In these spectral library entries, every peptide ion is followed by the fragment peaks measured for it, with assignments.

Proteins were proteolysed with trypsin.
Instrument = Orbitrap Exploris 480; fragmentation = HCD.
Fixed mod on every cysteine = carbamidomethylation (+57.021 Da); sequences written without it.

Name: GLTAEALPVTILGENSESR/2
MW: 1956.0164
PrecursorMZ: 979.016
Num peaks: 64
102.06 21 immonium E
120.08 114
129.10 18
136.08 62
147.11 17
171.11 18 b2
175.12 18 y1
223.11 19
226.12 29
254.15 26 b3-H2O
262.15 18 y2
272.12 26 internal-AEA
272.16 23 b3
302.13 20 internal-TAE
325.19 63 b4-H2O
327.24 18
343.20 38 b4
373.17 35 internal-TAEA
411.26 20 internal-LPVT
412.18 19
428.29 17
454.23 27 b5-H2O
472.24 19 b5
486.25 24
498.26 18
515.28 34 a6
525.27 115 b6-H2O
527.32 17
543.28 152 b6
544.27 22 y10-H2O++
567.31 21
571.27 20
592.26 21 y5
604.30 22
611.34 34
628.36 48 a7
638.35 104 b7-H2O
641.37 29
656.36 121 b7
778.32 87 y7
852.49 19 b9
891.42 74 y8
961.43 18
976.52 32
1004.47 43
1075.57 34
1105.54 61 y10
1126.54 25
1141.54 64
1143.55 32
1151.48 39
1204.62 25 y11
1284.65 18 y12-NH3
1298.56 42
1301.67 999 y12
1303.06 21
1411.65 23
1414.74 105 y13
1415.77 63
1485.78 79 y14
1501.77 58
1502.79 26
1614.82 34 y15
1615.86 23
Posterior probability: 0.99

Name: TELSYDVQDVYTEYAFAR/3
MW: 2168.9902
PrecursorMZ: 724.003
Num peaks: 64
101.07 321 immonium Q
102.05 257 immonium E
120.08 169 immonium F
136.08 999 immonium Y
159.11 229
173.09 84
175.12 170 y1
187.11 217
201.09 77
203.10 342 a2
211.14 83
231.10 548 b2
233.16 87
240.10 98
244.09 202 internal-QD
246.16 106 y2
247.11 78 internal-YT-H2O
258.11 97
265.12 81 internal-YT
343.16 105 internal-DVQ
344.18 126 b3
366.13 89 internal-SYD
393.22 188 y3
431.21 77 b4
464.26 263 y4
479.21 96 internal-LSYD
503.25 101
506.77 81
525.27 111
576.26 77 b5-H2O
594.82 454
616.33 202
617.31 186
618.28 156
627.33 538 y5
669.41 78
691.29 77 b6-H2O
709.30 248 b6
746.34 181
747.33 289
756.37 381 y6
768.48 91
770.41 203
790.36 91 b7-H2O
808.36 123 b7
817.38 445
818.37 653
821.36 78
857.41 714 y7
883.49 293
905.95 88
916.45 231
917.44 352
991.99 139
1002.48 91 y8-H2O
1012.53 182
1020.48 841 y8
1030.54 117
1051.46 207 b9
1119.55 119 y9
1140.60 400
1188.63 148
1234.57 220 y10
1253.68 126
Posterior probability: 0.99